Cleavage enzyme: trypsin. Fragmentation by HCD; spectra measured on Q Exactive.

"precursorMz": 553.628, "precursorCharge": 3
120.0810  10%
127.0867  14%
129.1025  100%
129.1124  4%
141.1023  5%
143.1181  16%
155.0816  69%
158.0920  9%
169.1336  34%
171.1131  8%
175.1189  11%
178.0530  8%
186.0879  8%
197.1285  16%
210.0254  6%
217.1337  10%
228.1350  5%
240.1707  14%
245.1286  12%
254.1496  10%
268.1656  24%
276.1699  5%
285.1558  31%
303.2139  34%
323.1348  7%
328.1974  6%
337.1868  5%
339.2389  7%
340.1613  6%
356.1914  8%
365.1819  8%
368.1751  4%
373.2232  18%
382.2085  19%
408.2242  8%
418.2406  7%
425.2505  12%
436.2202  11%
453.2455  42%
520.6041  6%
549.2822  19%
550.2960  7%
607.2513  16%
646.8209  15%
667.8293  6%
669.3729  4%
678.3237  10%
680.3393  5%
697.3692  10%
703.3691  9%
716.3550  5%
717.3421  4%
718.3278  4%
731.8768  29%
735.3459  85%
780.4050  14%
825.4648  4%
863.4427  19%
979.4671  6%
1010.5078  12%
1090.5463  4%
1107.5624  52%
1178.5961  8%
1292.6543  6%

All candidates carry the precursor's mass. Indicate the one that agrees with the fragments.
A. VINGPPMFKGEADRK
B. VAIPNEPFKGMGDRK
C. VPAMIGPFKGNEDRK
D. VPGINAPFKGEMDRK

Result: D, VPGINAPFKGEMDRK.

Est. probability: 99%
Fragment annotation: 303.2139 -> y2; 418.2406 -> y3; 549.2822 -> y4; 678.3237 -> y5; 735.3459 -> y6; 368.1751 -> y6++; 863.4427 -> y7; 1010.5078 -> y8; 1107.5624 -> y9; 1178.5961 -> y10; 646.8209 -> y11++; 703.3691 -> y12++; 731.8768 -> y13++; 780.4050 -> y14++; 520.6041 -> y14+++; 197.1285 -> b2; 254.1496 -> b3; 129.1025 -> y1-H2O; 717.3421 -> y6-H2O; 169.1336 -> a2; 127.0867 -> internal-PG-CO; 143.1181 -> internal-GI-CO; 155.0816 -> internal-PG; 158.0920 -> internal-NA-CO; 171.1131 -> internal-GI; 186.0879 -> internal-NA; 217.1337 -> internal-PF-CO; 228.1350 -> internal-IN; 245.1286 -> internal-PF; 268.1656 -> internal-PGI; 276.1699 -> internal-FK; 285.1558 -> internal-GIN; 356.1914 -> internal-GINA; 373.2232 -> internal-PFK; 382.2085 -> internal-PGIN; 453.2455 -> internal-PGINA; 550.2960 -> internal-PGINAP; 120.0810 -> Imm-F; 129.1124 -> Imm-R